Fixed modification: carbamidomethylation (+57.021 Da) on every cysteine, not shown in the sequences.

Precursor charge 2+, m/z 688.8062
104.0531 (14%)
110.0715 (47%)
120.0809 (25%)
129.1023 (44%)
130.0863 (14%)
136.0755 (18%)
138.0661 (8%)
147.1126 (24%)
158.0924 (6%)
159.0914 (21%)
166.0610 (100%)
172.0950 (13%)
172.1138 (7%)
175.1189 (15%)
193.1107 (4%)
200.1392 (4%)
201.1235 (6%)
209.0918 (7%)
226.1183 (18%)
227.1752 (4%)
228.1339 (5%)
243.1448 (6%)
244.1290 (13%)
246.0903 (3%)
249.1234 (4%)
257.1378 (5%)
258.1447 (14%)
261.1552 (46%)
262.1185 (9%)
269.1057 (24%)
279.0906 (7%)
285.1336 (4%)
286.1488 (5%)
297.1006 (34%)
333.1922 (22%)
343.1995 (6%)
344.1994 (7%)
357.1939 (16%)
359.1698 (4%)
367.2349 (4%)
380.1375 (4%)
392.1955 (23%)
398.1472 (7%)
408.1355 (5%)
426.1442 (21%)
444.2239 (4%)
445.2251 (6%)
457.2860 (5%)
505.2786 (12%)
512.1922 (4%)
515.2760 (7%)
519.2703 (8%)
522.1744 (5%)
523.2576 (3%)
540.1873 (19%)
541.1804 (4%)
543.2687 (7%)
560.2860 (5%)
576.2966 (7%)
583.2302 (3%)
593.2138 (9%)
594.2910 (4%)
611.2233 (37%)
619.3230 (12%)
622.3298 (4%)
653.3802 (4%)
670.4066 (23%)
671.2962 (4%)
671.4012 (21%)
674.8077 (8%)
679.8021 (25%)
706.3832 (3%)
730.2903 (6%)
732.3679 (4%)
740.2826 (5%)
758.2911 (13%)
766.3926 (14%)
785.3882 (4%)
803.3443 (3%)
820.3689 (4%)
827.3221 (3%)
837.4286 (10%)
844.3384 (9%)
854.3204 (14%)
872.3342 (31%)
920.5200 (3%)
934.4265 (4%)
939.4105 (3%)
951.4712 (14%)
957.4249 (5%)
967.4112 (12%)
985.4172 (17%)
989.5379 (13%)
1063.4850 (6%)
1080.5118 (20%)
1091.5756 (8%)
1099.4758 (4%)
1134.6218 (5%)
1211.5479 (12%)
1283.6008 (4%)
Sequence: [Formyl]-HMENAFNLMNK (90%)
Calculated mass: 1375.6013 Da | Intensity explained: 66% | From protein: Alpha-glucosidase (susB, D8DXY7) | Residues: 435-445 | Neutral mass: 1375.598 Da | Residues the ladder does not order: none
Interpreted peaks: 147.1126 -> y1, 261.1552 -> y2, 392.1955 -> y3, 505.2786 -> y4, 619.3230 -> y5, 766.3926 -> y6, 837.4286 -> y7, 951.4712 -> y8, 1080.5118 -> y9, 1211.5479 -> y10, 166.0610 -> b1, 297.1006 -> b2, 426.1442 -> b3, 540.1873 -> b4, 611.2233 -> b5, 758.2911 -> b6, 872.3342 -> b7, 985.4172 -> b8, 129.1023 -> y1-H2O, 130.0863 -> y1-NH3, 243.1448 -> y2-H2O, 244.1290 -> y2-NH3, 1063.4850 -> y9-NH3, 279.0906 -> b2-H2O, 408.1355 -> b3-H2O, 522.1744 -> b4-H2O, 593.2138 -> b5-H2O, 740.2826 -> b6-H2O, 854.3204 -> b7-H2O, 967.4112 -> b8-H2O, 138.0661 -> a1, 269.1057 -> a2, 398.1472 -> a3, 512.1922 -> a4, 583.2302 -> a5, 844.3384 -> a7, 957.4249 -> a8, 679.8021 -> precursor-H2O 2+, 200.1392 -> int NL-CO, 228.1339 -> int NL, 246.0903 -> int MN, 262.1185 -> int FN, 104.0531 -> imm M, 110.0715 -> imm H, 120.0809 -> imm F

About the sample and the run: The sample originates from Segatella baroniae B14. Conditions of this sample: strain: B14; material: cells; medium: M2-B. Proteins were digested with trypsin. The instrument was Q Exactive HF, and the fragmentation method was HCD.